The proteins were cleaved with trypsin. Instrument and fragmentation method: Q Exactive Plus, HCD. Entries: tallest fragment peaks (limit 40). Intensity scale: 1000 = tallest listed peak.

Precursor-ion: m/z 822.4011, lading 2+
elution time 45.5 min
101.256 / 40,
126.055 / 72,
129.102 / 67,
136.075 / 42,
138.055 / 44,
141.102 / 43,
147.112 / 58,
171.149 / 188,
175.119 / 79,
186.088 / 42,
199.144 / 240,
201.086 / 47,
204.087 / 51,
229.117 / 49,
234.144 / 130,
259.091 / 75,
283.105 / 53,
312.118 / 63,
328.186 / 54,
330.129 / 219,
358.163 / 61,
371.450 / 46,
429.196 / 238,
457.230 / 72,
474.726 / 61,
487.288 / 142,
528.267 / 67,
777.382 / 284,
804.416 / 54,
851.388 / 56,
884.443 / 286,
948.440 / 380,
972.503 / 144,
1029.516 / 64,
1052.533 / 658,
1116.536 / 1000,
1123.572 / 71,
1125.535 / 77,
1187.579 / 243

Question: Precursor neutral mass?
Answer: It comes to 1642.788 Da, via (m/z − 1.00728) × 2.

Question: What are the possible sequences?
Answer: VVEEAPAPGITEEM(+15.99)R (confidence 99%)

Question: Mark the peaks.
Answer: 175.119 y1+ | 851.388 y7+ | 948.440 y8+ | 474.726 y8++ | 1116.536 y10+ | 1187.579 y11+ | 199.144 b2+ | 328.186 b3+ | 457.230 b4+ | 528.267 b5+ | 884.443 y8-CH4SO+ | 1052.533 y10-CH4SO+ | 1123.572 y11-CH4SO+ | 171.149 a2+ | 201.086 int(EA) | 229.117 int(VE) | 259.091 int(EE) | 312.118 int(EEA-H2O) | 330.129 int(EEA) | 358.163 int(VEE) | 429.196 int(VEEA)

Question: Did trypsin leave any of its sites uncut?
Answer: There are none.